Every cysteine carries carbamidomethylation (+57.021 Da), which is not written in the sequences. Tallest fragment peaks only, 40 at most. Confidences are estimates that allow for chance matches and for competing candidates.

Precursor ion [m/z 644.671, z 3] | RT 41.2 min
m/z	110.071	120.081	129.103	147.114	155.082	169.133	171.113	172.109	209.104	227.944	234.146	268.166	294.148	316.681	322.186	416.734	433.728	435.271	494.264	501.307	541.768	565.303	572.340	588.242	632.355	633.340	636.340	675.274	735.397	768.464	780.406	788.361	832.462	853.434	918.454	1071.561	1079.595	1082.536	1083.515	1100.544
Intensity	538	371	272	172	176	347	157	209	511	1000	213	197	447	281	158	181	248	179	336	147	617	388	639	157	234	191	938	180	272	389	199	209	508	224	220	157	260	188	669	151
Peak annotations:
- 147.114: y1 +K
- 294.148: y2 +M(ox)
- 494.264: y4 +SI
- 565.303: y5 +A
- 636.340: y6 +A
- 735.397: y7 +V
- 832.462: y8 +P
- 416.734: y8(2+)
- 1100.544: b10
- 129.103: y1-H2O
- 501.307: y5-CH4SO
- 572.340: y6-CH4SO
- 768.464: y8-CH4SO
- 632.355: b6-H2O
- 633.340: b6-NH3
- 316.681: b6-H2O(2+)
- 780.406: b7-NH3
- 433.728: b8-H2O(2+)
- 1082.536: b10-H2O
- 1083.515: b10-NH3
- 541.768: b10-H2O(2+)
- 172.109: a2
- 171.113: internal VA
- 268.166: internal PVA
- 110.071: Imm-H
- 120.081: Imm-F
Match: QAILSHFSTDPVAASIM(ox)K [very likely, 90%]
Molecular formula: C85H138N22O27S
Bonds covered: 7 of 17
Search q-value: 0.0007
Measured neutral mass: 1930.991 Da
Likely co-fragmented peptide: HALIIYDDLSK (2+, m/z 644.35): b2 209.104, y2 234.146, b3 322.186, b4 435.271, y7 853.434, y9 1079.595

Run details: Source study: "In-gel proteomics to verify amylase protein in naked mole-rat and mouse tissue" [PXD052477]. Species in the dataset: Mus musculus and Heterocephalus glaber. The study asks how naked mole-rat hearts handle glycogen under anoxia and whether amylase protein is present in naked mole-rat and mouse organs. Heart, liver and brain homogenates from both species were separated by SDS-PAGE, and bands in the expected amylase size ranges were excised and analysed by proteomics to verify amylase. The enzyme used for digestion was trypsin. The peptide ions were fragmented by HCD; the mass spectrometer was Orbitrap Exploris 480.